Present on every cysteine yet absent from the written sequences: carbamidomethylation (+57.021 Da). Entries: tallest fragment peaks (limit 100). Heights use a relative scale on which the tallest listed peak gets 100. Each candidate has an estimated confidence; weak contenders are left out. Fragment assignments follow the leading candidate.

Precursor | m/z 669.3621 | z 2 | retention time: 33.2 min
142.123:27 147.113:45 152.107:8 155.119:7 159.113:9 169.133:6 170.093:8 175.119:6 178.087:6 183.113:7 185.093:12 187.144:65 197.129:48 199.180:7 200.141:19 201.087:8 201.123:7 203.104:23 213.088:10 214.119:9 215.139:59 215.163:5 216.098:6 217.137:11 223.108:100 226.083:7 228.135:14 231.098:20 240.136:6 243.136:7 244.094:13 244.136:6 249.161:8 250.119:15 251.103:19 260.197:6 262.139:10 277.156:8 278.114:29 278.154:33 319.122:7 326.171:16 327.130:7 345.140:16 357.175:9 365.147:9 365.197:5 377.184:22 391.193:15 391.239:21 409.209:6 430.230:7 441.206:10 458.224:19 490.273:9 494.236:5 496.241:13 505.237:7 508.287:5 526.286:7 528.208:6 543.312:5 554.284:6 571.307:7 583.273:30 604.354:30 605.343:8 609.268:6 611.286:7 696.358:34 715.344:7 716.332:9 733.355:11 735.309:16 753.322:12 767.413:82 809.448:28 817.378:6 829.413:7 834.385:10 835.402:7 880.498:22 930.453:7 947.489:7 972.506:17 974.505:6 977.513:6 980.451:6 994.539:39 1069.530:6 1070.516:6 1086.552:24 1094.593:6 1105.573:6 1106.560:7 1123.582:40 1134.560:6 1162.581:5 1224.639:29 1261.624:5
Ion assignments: y(6) 767.413; a(2) 187.144; b(2) 215.139; b(2)-18 197.129; y(1) 147.113; y(9) 1123.582; y(8) 994.539; y(2) 278.154; y(5) 604.354; y(10) 1224.639; internal YNV 377.184; y(7) 880.498; y(3) 391.239; b(4) 458.224; internal TEN 345.140; b(3)-18 326.171; b(4)-17 441.206; internal ENI 357.175; b(8) 947.489; b(5) 571.307; internal TEN-18 327.130; b(8)-17 930.453; a(4) 430.230; y(9)-17 1106.560; y(8)-17 977.513; y(9)-18 1105.573; b(5)-17 554.284; a(5) 543.312
Possible peptides:
- ITENIYNVIMK (0.99)
Mass error: +2.7 ppm; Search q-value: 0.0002; Order not shown by the fragments: N7-V8
Looks chimeric with: SYNYLLSSFDK, charge 2, m/z 668.83; its peaks: b(2) 251.103; y(2) 262.139; b(3) 365.147; y(3) 409.209; y(4) 496.241; b(4) 528.208; y(5) 583.273; y(6) 696.358; y(7) 809.448; y(8) 972.506; y(9) 1086.552

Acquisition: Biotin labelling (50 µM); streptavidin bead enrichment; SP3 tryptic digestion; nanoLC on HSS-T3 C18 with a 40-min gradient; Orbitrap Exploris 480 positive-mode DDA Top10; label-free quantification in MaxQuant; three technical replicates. Recorded for this sample: organism: Plasmodium falciparum; strain: NF54; extract: streptavidin pull-down of biotinylated proteins; method: nanoLC-MS/MS Orbitrap Exploris 480 DDA positive mode. Peptides were generated by digestion with trypsin. The technique used to fragment the peptides was HCD.